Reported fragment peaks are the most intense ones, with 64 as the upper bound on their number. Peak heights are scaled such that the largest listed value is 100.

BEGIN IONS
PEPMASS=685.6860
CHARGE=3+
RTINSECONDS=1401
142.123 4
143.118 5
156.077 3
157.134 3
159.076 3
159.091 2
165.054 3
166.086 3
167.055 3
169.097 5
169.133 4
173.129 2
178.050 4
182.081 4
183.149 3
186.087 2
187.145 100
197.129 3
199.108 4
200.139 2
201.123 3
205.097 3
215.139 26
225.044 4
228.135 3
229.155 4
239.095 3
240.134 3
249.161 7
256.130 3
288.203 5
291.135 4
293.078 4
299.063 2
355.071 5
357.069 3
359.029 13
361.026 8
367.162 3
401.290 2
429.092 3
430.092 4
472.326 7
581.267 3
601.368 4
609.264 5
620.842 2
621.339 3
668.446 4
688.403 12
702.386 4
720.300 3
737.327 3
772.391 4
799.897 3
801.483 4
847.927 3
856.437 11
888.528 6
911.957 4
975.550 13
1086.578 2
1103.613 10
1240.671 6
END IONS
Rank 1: TIEPASSEHQSSLSEAIRL (confidence 0.99)
Mods: none
Error: +4.0 ppm
Intensity explained: 63%
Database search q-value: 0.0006
Source protein: Putative General secretion pathway protein D (NITMOv2_3369, A0A0K2GFN2)
Protein positions: 108-126
Interpreted peaks: 288.20 y2, 401.29 y3, 472.33 y4, 601.37 y5, 688.40 y6, 801.48 y7, 888.53 y8, 975.55 y9, 1103.61 y10, 1240.67 y11, 620.84 y11^2+, 772.39 y14^2+, 856.44 y16^2+, 215.14 b2, 1086.58 y10-NH3, 847.93 y16-NH3^2+, 911.96 y17-H2O^2+, 197.13 b2-H2O, 187.15 a2, 159.08 int. AS, 169.10 int. PA, 173.13 int. SL-CO, 201.12 int. SL, 256.13 int. PAS, 609.26 int. PASSEH, 621.34 y11^2+ isotope

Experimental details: The analysed material came from Nitrospira moscoviensis. Experimental condition: strain: M-1; genome: NZ_CP011801.1; material: cells; medium: NOB mineral salts medium with nitrite; setting: membrane bioreactor, steady state; extract: membrane protein fraction (DDM solubilised). Proteolysis was carried out with chymotrypsin. Mass spectrometer used: Q Exactive.